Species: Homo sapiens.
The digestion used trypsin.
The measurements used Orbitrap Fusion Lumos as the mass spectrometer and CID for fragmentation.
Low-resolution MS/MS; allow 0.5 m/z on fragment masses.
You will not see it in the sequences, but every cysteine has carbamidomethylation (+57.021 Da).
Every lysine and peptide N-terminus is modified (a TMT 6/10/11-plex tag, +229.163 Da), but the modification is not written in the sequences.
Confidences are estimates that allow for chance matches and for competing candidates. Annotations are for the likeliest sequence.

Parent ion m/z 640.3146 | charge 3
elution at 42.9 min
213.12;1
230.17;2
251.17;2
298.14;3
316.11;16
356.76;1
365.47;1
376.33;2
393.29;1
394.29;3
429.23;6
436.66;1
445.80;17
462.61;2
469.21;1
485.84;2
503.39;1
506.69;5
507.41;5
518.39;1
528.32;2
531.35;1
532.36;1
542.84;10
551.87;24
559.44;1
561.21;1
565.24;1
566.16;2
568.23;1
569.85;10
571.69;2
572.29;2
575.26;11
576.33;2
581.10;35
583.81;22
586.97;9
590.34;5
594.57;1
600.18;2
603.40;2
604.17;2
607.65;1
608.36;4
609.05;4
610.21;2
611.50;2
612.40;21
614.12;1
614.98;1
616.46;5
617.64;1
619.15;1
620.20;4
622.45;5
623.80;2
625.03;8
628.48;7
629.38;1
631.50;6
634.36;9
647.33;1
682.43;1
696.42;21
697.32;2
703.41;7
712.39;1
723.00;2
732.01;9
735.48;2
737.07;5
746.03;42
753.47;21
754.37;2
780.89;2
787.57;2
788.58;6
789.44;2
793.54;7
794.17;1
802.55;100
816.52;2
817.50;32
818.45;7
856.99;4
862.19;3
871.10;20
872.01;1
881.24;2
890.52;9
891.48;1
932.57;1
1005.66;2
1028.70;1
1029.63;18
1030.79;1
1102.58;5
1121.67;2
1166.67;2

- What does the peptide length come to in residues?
  16 residues.

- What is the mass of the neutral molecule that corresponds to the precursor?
  The calculation (m/z − 1.00728) × 3 returns 1917.922 Da.

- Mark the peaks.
  y2-H2O (298.14); y2 (316.11); y3 (429.23); y8^2 (445.80); y10-H2O^2 (542.84); y10^2 (551.87); b4-H2O (572.29); b15^3 (581.10); b9^2 (583.81); b4 (590.34); b10-H2O^2 (603.40); y11^2 (609.05); b10^2 (612.40); p-H2O^3 (634.36); y6 (696.42); y6 M+1 (697.32); b5 (703.41); y7-H2O (735.48); b13^2 (746.03); y7 (753.47); y7 M+1 (754.37); b14-H2O^2 (793.54); b14^2 (802.55); b6 (817.50); b6 M+1 (818.45); b15^2 (871.10); y8 (890.52); y8 M+1 (891.48); b8 (1029.63); b8 M+1 (1030.79); y10 (1102.58); b9 (1166.67)

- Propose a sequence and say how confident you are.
  ESGSLNPDHGPAVIHC (0.99)

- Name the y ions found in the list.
  y2, y3, y6, y7, y8, y10 and y11.

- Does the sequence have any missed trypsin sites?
  Zero.

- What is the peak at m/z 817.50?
  The signal at m/z 817.50 corresponds to b6, namely the first 6 residues (ESGSLN), charge 1+.